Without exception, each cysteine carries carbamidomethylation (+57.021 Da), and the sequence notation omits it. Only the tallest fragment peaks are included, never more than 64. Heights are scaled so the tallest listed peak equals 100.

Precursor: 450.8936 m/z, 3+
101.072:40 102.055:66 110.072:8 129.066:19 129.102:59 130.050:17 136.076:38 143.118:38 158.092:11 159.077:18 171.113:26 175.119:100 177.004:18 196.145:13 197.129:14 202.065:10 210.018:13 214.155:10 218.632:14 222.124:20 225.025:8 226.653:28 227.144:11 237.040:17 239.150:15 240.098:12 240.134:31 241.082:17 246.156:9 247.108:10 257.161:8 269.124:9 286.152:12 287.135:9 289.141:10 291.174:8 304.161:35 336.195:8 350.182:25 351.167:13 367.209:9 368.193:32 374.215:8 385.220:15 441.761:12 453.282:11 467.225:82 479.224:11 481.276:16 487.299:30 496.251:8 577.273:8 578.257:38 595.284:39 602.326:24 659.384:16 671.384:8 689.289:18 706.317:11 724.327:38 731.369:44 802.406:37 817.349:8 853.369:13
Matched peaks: 101.072 (a(1)), 102.055 (immonium E), 136.076 (immonium Y), 158.092 (y(1)-NH3), 175.119 (y(1)), 239.150 (b(2)-H2O), 240.134 (b(2)-NH3), 257.161 (b(2)), 286.152 (y(2)-H2O), 287.135 (y(2)-NH3), 289.141 (y(4)-H2O^2), 304.161 (y(2)), 367.209 (b(3)-H2O), 368.193 (b(3)-NH3), 385.220 (b(3)), 467.225 (y(3)), 481.276 (b(4)-NH3), 577.273 (y(4)-H2O), 578.257 (y(4)-NH3), 595.284 (y(4)), 706.317 (y(5)-H2O), 724.327 (y(5)), 853.369 (y(6))
Peptide: QKQIEEQYER
How sure: very high
Monoisotopic mass: 1349.6575 Da
Precursor error: +1.1 ppm
Matched intensity: 49%
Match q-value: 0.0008
Precursor neutral mass: 1349.659 Da
Order not shown by the fragments: Q1-K2

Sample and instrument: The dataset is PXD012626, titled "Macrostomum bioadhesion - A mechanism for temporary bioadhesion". Species sampled: Macrostomum lignano. Conditions of this sample: strain: DV1. The sample was digested using trypsin. Fragment spectra were generated by HCD and measured on Q Exactive.